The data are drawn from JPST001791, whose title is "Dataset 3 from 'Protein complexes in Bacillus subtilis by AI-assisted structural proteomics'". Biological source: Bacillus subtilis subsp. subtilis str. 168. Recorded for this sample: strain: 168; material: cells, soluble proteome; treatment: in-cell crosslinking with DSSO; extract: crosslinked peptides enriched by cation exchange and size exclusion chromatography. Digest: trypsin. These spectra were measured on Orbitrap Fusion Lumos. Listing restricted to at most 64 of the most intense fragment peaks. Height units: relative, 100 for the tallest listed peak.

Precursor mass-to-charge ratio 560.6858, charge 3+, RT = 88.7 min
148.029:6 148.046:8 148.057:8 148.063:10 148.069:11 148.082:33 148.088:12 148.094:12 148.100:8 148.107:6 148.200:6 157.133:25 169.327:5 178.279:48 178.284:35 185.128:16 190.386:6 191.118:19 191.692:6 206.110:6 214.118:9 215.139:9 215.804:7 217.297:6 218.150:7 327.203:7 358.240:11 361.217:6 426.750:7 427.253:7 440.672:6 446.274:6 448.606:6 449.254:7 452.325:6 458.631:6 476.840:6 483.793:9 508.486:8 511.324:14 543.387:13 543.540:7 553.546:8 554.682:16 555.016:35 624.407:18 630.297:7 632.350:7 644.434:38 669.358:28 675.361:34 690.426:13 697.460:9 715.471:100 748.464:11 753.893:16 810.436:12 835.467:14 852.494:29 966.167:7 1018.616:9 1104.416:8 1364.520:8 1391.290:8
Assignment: AIVNLIGNGIATIIVAK
Assignment confidence: 0.99
Modified residues: none | Elemental formula: C77H138N20O21 | Explained intensity: 39%
Assigned peaks: 157.133 a2+, 185.128 b2+, 214.118 internal-VN, 215.139 internal-TI, 218.150 y2+, 327.203 internal-IVN, 358.240 y7++, 511.324 b5+, 543.387 y5+, 554.682 parent-H2O+++, 624.407 b6+, 644.434 y6+, 697.460 y7-H2O+, 715.471 y7+, 748.464 y15++, 835.467 b9-NH3+, 852.494 b9+